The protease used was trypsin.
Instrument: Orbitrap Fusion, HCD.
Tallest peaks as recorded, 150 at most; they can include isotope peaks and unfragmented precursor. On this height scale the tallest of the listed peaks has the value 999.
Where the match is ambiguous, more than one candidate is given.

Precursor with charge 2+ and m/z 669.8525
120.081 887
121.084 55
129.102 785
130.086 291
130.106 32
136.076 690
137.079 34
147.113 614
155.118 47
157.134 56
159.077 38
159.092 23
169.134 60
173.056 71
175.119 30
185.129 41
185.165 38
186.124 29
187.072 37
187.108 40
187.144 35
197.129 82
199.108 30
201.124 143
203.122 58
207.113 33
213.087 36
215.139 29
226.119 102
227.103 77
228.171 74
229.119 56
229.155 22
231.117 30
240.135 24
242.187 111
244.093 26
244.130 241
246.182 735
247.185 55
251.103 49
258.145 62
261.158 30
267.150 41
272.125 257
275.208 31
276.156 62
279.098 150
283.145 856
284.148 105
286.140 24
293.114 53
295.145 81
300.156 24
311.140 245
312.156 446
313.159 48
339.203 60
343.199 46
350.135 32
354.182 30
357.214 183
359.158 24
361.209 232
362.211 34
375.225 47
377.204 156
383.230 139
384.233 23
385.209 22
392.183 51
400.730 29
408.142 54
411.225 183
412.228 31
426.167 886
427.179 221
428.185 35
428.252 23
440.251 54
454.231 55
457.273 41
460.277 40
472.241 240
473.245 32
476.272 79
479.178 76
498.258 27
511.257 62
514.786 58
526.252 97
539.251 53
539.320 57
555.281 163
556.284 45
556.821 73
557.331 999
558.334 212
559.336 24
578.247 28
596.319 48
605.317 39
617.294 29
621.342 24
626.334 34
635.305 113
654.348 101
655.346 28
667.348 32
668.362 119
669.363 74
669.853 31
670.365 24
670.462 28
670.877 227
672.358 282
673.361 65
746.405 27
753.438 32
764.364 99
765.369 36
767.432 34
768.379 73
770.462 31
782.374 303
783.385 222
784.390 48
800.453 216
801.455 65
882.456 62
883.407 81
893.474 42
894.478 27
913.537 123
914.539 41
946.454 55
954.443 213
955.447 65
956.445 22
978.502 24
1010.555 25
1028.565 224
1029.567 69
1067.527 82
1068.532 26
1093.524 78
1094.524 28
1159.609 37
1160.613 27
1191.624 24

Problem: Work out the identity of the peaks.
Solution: 120.081: immonium F; 121.084: immonium F 13C; 129.102: y(1)-H2O; 130.086: y(1)-NH3; 130.106: y(1)-H2O 13C; 136.076: immonium Y; 137.079: immonium Y 13C; 147.113: y(1); 169.134: internal PV-CO; 197.129: internal PV; 201.124: internal DL-CO; 213.087: internal DP; 228.171: y(2)-H2O; 229.119: internal DL; 229.155: y(2)-NH3; 242.187: internal LK; 244.130: internal KD; 246.182: y(2); 247.185: y(2) 13C; 251.103: internal YD-CO; 279.098: internal YD; 283.145: a(2); 284.148: a(2) 13C; 311.140: b(2); 312.156: internal DPV; 313.159: internal DPV 13C; 343.199: y(3)-H2O; 357.214: internal DLK; 361.209: y(3); 362.211: y(3) 13C; 392.183: internal YDL; 400.730: y(7) 2+; 411.225: internal PVDV; 412.228: internal PVDV 13C; 426.167: b(3); 440.251: internal KDPV; 457.273: y(8) 2+; 460.277: y(4); 472.241: internal DLKD; 473.245: internal DLKD 13C; 511.257: a(4); 514.786: y(9) 2+; 539.251: b(4); 539.320: y(5)-H2O; 557.331: y(5); 558.334: y(5) 13C; 559.336: y(5) 13C2; 596.319: y(10) 2+; 654.348: y(6)-H2O; 655.346: y(6)-H2O 13C; 667.348: b(5); 669.853: precursor 2+; 672.358: y(6); 673.361: y(6) 13C; 764.364: b(6)-H2O; 765.369: b(6)-H2O 13C; 782.374: b(6); 800.453: y(7); 801.455: y(7) 13C; 913.537: y(8); 914.539: y(8) 13C; 978.502: b(8); 1010.555: y(9)-H2O; 1028.565: y(9); 1029.567: y(9) 13C; 1093.524: b(9); 1094.524: b(9) 13C; 1191.624: y(10)

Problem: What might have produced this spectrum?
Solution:
1. FYDLKDPVDVK	99%

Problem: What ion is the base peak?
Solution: That's y(5) at m/z 557.331, in other words the last 5 residues (PVDVK), charge 1+.

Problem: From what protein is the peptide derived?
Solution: Formimidoylglutamase (hutG, Q8RFN0), residues 82 to 92.

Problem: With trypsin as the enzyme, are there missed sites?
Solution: Count: 1. Location: after K5.

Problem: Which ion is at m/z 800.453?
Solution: You are looking at y(7) at m/z 800.453, which corresponds to the last 7 residues (KDPVDVK), charge 1+.